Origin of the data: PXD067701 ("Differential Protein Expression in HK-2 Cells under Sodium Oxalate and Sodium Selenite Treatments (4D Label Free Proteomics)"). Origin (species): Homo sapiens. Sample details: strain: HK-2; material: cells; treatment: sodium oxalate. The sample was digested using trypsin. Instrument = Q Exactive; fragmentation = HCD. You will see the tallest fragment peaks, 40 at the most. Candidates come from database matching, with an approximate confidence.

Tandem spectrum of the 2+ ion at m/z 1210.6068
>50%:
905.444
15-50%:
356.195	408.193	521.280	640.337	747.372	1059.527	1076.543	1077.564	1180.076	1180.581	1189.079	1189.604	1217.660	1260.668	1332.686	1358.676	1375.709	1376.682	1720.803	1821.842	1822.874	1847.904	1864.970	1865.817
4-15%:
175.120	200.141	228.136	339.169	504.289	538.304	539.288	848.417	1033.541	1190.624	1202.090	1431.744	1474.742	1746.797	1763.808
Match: unidentified
Precursor neutral mass: 2419.199 Da